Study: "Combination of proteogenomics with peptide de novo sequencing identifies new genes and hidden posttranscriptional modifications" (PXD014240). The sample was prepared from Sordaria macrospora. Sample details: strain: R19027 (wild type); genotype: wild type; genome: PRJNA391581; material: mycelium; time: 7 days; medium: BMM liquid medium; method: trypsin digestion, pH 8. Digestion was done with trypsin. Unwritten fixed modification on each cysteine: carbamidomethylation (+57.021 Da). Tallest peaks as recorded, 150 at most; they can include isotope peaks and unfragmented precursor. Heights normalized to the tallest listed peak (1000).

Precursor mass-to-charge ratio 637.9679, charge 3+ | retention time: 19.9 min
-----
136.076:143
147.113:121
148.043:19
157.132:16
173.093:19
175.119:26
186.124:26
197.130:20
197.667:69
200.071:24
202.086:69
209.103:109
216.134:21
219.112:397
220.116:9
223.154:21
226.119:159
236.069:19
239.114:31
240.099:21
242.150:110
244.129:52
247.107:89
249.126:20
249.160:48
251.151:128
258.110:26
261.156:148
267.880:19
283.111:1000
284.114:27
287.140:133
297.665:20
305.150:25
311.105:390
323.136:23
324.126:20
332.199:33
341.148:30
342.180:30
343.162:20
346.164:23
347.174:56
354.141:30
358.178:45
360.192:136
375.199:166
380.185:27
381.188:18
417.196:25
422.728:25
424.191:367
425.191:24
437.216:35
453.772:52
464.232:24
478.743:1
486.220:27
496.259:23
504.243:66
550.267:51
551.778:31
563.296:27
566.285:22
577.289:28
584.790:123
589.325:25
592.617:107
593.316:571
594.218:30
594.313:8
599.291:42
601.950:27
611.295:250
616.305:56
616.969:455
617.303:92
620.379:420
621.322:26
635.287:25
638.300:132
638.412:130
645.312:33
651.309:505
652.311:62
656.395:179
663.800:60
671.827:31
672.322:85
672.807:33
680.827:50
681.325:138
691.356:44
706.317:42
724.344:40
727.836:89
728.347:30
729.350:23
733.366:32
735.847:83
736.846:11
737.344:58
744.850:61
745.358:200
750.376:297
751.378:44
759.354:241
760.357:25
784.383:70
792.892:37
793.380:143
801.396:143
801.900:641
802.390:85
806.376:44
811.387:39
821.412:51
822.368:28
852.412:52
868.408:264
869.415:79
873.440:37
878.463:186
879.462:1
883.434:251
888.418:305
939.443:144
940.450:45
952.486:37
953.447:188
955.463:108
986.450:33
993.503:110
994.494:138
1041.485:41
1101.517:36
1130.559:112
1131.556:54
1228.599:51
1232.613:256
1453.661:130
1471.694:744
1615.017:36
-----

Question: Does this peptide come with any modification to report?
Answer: Yes. To report: oxidation on M1.

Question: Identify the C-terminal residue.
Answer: K (lysine).

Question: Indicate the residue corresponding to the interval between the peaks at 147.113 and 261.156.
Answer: The gap is 114.043, which matches asparagine (N), residue mass 114.043.

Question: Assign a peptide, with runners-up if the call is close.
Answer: M(ox)YLQETHDKVFENNK
ID confidence: 99%

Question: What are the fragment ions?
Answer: 136.076 Imm-Y, 147.113 y1, 244.129 y2-NH3, 247.107 b2-CH4SO, 261.156 y2, 283.111 a2, 284.114 a2 M+1, 311.105 b2, 354.141 int(THD), 358.178 y3-NH3, 360.192 b3-CH4SO, 375.199 y3, 381.188 int(HDK), 424.191 b3, 425.191 b3 M+1, 504.243 y4, 616.305 y10++, 651.309 y5, 652.311 y5 M+1, 671.827 y11-H2O++, 672.322 y11-NH3++, 680.827 y11++, 735.847 y12-H2O++, 744.850 y12++, 750.376 y6, 751.378 y6 M+1, 792.892 y13-NH3++, 801.396 y13++, 878.463 y7, 879.462 y7 M+1, 993.503 y8, 1130.559 y9, 1131.556 y9 M+1, 1471.694 y12-NH3

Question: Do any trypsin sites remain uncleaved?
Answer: Yes, 1; the enzyme did not cut after K9.

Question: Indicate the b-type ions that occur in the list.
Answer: b2 and b3.

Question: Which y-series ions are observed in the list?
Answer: y1, y2, y3, y4, y5, y6, y7, y8, y9, y10, y11, y12 and y13.